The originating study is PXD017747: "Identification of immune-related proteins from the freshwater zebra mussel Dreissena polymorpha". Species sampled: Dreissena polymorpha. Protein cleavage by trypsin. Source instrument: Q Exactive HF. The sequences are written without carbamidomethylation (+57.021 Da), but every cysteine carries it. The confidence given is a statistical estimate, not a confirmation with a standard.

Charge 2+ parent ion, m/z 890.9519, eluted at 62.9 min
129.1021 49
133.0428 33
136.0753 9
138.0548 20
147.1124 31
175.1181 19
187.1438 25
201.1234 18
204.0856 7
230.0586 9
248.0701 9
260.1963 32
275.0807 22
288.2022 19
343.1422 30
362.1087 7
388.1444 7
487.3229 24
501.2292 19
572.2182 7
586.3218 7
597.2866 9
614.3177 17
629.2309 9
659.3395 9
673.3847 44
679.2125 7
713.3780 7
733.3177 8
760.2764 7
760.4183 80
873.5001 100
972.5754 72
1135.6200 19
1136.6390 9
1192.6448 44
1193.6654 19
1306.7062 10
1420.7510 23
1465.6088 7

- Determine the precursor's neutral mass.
  1779.889 Da, calculated as (m/z − 1.00728) × 2.

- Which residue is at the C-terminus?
  That is lysine (K).

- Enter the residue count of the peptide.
  It contains 16 residues.

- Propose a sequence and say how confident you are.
  ISCNNGYVLSGENIIK
Probability: 0.99
Not ruled out: none in contention

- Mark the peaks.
  129.1021 y1-H2O
133.0428 immonium C(cam)
136.0753 immonium Y
147.1124 y1
201.1234 b2
230.0586 internal SC-H2O
248.0701 internal SC
260.1963 y2
275.0807 internal CN
343.1422 b3-H2O
388.1444 internal SGEN
487.3229 y4
572.2182 b5-NH3
629.2309 b6-NH3
673.3847 y6
760.4183 y7
873.5001 y8
972.5754 y9
1135.6200 y10
1192.6448 y11
1306.7062 y12
1420.7510 y13

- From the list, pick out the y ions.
  y1, y2, y4, y6, y7, y8, y9, y10, y11, y12 and y13.

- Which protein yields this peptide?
  Sushi domain-containing protein (DPMN_061121, A0A9D4C788), residues 448 to 463.